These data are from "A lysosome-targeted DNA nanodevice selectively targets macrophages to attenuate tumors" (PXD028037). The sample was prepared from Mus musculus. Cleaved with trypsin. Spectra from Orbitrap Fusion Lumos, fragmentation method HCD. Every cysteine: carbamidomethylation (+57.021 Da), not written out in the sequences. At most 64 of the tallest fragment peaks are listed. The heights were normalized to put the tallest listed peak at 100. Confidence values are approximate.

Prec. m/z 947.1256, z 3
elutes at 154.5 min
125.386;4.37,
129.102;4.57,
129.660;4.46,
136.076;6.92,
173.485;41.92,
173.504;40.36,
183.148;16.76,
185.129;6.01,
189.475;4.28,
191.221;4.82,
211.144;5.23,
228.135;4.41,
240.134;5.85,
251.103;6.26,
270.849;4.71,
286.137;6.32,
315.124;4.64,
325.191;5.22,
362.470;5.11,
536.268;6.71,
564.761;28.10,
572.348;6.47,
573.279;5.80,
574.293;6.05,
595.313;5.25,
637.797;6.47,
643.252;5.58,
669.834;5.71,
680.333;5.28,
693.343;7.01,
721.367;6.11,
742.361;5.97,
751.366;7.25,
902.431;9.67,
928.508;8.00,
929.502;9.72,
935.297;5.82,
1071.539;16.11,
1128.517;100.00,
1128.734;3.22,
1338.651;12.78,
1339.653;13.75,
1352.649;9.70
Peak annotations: 1128.52 is y9 | 564.76 is y9 2+ | 183.15 is internal PL-CO | 1339.65 is y11 iso1 | 1338.65 is y11 | 902.43 is y7 | 751.37 is b13 2+ | 693.34 is b6-H2O | 136.08 is imm. Y | 637.80 is b11 2+ | 742.36 is b13-H2O 2+ | 240.13 is b2-H2O | 669.83 is y11 2+ | 595.31 is y5 | 211.14 is internal PL | 228.14 is internal VQ
Candidates:
  EKEPVQDYADVLNPLPECFYAVSR	tentative
Precursor neutral mass: 2838.355 Da